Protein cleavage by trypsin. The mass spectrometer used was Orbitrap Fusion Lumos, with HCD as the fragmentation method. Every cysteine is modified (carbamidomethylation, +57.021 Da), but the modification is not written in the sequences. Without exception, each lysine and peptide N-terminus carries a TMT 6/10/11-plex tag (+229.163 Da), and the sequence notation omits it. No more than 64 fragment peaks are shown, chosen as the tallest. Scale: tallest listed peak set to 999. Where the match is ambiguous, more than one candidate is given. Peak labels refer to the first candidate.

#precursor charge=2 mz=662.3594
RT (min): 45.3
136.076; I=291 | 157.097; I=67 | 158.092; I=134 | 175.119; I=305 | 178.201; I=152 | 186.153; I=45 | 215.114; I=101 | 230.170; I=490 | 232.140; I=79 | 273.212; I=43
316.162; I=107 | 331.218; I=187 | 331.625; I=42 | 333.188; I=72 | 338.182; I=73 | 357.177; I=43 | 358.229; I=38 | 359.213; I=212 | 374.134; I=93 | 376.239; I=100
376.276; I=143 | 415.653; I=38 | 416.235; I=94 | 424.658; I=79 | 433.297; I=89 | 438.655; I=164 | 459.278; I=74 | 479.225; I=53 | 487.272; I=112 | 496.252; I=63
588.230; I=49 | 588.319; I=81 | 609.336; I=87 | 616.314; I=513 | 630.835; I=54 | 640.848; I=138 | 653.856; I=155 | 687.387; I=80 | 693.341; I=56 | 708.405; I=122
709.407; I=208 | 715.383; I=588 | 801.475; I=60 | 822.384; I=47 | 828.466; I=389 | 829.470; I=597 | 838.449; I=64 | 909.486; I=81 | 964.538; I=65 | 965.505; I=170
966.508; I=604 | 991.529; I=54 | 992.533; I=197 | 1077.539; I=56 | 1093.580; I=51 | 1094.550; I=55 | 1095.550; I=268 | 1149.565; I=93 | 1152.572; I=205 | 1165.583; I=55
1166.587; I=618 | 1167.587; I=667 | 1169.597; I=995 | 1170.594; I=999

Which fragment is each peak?
175.119 -> y1 +R | 232.140 -> y2 +G | 333.188 -> y3 +T | 496.252 -> y4 +Y | 609.336 -> y5 +L | 708.405 -> y6 +V | 965.505 -> y9 +GAE | 359.213 -> b1 +E | 416.235 -> b2 +G | 487.272 -> b3 +A | 616.314 -> b4 +E | 715.383 -> b5 +V | 828.466 -> b6 +L | 991.529 -> b7 +Y | 158.092 -> y1-NH3 | 215.114 -> y2-NH3 | 316.162 -> y3-NH3 | 479.225 -> y4-NH3 | 331.218 -> a1 | 459.278 -> a3 | 588.319 -> a4 | 687.387 -> a5 | 357.177 -> internal GAEV | 136.076 -> imm Y | 230.170 -> tag ion

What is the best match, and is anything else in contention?
1. EGAEVLYTGR 0.99

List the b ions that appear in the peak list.
b1, b2, b3, b4, b5, b6 and b7.